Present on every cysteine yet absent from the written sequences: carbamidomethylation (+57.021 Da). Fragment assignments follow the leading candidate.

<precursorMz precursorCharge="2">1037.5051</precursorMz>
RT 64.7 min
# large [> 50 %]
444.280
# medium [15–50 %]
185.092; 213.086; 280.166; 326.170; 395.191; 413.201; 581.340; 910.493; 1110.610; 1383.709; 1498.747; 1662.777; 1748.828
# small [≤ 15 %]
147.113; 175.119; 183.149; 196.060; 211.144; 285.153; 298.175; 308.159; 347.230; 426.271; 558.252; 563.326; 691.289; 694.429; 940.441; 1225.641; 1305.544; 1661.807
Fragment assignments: 147.113 y1; 347.230 y3; 444.280 y4; 581.340 y5; 694.429 y6; 910.493 y8; 1110.610 y10; 1225.641 y11; 1383.709 y13; 1498.747 y14; 1661.807 y15; 1748.828 y16; 213.086 b2; 326.170 b3; 413.201 b4; 691.289 b6; 426.271 y4-H2O; 563.326 y5-H2O; 308.159 b3-H2O; 395.191 b4-H2O; 558.252 b5-H2O; 185.092 a2; 298.175 a3; 183.149 int. PL-CO; 211.144 int. PL
Proposed sequence: DPLSYDGTDSISEIHPSIK [very strong, 99%]
PTMs: none | Monoisotopic mass: 2072.9902 Da | Error: +2.6 ppm | Intensity explained: 88% | Bond coverage: 13 of 18 | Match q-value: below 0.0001 | Measured neutral mass: 2072.996 Da | Order taken from the database: D1-P2, G7-T8, S10-I11, S12-E13, S17-I18

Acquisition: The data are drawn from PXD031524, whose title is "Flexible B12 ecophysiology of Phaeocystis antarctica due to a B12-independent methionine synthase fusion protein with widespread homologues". In terms of species, the sample is from Phaeocystis antarctica. enzyme=trypsin. The instrument in this experiment was Q Exactive.